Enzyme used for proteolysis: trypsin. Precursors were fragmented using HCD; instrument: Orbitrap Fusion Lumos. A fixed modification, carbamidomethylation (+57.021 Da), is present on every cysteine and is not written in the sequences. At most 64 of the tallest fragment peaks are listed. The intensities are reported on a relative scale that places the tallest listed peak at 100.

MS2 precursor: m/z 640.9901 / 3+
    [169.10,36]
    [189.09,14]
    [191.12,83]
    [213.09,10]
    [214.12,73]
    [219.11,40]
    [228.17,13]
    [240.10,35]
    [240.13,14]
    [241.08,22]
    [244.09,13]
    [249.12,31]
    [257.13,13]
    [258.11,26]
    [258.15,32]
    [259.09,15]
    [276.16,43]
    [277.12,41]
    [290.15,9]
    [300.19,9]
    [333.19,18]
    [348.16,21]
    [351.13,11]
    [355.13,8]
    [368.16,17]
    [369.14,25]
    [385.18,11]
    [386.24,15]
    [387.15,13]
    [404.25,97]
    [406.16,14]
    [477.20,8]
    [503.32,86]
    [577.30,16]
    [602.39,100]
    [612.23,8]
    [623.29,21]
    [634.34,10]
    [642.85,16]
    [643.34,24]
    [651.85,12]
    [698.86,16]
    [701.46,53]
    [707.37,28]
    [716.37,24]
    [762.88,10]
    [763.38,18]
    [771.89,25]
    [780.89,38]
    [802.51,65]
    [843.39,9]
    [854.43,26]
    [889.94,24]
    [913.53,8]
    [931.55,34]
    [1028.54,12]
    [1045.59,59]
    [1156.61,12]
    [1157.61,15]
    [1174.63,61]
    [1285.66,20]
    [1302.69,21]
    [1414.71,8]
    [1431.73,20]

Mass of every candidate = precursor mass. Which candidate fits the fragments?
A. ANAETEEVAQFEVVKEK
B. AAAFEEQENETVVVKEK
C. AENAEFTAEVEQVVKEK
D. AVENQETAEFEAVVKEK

Choice B, AAAFEEQENETVVVKEK.

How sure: near certain
What each peak is:
| m/z | ion |
|---|---|
| 191.12 | internal AF-CO |
| 214.12 | b3 |
| 219.11 | internal AF |
| 228.17 | internal VK |
| 240.10 | internal EQ-H2O |
| 241.08 | internal EE-H2O |
| 244.09 | internal EN |
| 249.12 | internal FE-CO |
| 258.11 | internal EQ |
| 258.15 | y2-H2O |
| 259.09 | internal EE |
| 276.16 | y2 |
| 277.12 | internal FE |
| 290.15 | internal AAF |
| 300.19 | internal TVV |
| 348.16 | internal AFE |
| 369.14 | internal EEQ-H2O |
| 386.24 | y3-H2O |
| 387.15 | internal EEQ |
| 404.25 | y3 |
| 406.16 | internal FEE |
| 477.20 | internal AFEE |
| 503.32 | y4 |
| 602.39 | y5 |
| 642.85 | y11-H2O^2 |
| 643.34 | y11-NH3^2 |
| 651.85 | y11^2 |
| 701.46 | y6 |
| 707.37 | y12-H2O^2 |
| 716.37 | y12^2 |
| 771.89 | y13-H2O^2 |
| 780.89 | y13^2 |
| 802.51 | y7 |
| 854.43 | y14^2 |
| 889.94 | y15^2 |
| 913.53 | y8-H2O |
| 931.55 | y8 |
| 1045.59 | y9 |
| 1157.61 | y10-NH3 |
| 1174.63 | y10 |
| 1285.66 | y11-NH3 |
| 1302.69 | y11 |
| 1414.71 | y12-NH3 |
| 1431.73 | y12 |